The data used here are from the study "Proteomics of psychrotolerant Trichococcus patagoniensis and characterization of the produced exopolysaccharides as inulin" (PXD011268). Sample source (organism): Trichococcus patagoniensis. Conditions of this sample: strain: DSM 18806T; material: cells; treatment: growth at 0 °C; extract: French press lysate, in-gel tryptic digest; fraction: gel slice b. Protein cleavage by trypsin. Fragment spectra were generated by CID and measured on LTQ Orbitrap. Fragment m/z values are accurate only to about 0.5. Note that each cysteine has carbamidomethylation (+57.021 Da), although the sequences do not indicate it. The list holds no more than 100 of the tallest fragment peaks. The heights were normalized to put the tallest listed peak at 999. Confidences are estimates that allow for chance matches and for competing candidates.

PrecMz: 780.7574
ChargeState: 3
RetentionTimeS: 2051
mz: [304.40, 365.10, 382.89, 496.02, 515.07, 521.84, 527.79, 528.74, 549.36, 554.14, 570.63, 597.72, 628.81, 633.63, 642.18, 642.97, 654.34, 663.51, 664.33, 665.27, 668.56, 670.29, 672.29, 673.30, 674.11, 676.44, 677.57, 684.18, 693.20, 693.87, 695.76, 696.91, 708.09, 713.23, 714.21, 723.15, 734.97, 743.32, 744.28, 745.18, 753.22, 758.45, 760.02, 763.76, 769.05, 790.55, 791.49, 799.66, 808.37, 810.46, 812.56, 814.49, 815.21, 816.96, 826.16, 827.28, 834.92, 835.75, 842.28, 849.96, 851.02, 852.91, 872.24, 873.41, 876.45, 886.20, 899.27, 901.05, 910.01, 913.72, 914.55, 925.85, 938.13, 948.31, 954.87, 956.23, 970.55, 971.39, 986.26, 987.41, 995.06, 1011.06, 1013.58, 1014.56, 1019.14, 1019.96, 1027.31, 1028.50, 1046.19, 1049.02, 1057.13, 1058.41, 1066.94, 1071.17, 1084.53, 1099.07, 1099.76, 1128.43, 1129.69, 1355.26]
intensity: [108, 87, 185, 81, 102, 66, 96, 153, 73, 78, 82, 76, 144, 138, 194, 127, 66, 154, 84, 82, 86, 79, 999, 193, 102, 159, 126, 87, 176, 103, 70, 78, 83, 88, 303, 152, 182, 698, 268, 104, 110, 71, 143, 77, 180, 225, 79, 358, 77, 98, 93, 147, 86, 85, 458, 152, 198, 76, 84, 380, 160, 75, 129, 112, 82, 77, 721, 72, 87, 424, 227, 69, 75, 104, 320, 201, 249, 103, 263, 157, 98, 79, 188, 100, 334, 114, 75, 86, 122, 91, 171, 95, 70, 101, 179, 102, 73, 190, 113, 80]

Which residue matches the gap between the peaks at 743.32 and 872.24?
The match is glutamate (E): gap 128.92, residue mass 129.04.

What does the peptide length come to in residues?
22 residues.

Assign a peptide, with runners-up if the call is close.
1) LSLSIKALEEKAANEAPAAEER (confidence 0.99)

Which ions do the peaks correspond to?
672.29 y6
743.32 y7
826.16 b16-H2O 2+
913.72 y17 2+
849.96 y16 2+
799.66 b15 2+
1019.14 b20 2+
954.87 b19 2+
714.21 y20 3+
744.28 y7 isotope
986.26 y9
970.55 y18 2+
790.55 b15-H2O 2+
834.92 b16 2+
673.30 y6 isotope
1128.43 y11
734.97 b14 2+
1084.53 b10
693.20 y13 2+
987.41 y9 isotope
814.49 y15 2+
628.81 y12 2+
872.24 y8
808.37 b8-H2O
654.34 y6-H2O

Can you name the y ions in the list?
y6, y7, y8, y9, y11, y12, y13, y15, y16, y17, y18 and y20.

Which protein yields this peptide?
SSU ribosomal protein S1P (C8U37_10772, A0A2T5ILJ9), residues 360 to 381.

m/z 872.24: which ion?
Ion: y8. m/z: 872.24. Corresponds to the last 8 residues (EAPAAEER), charge 1+.

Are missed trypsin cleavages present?
2, after K6 and K11.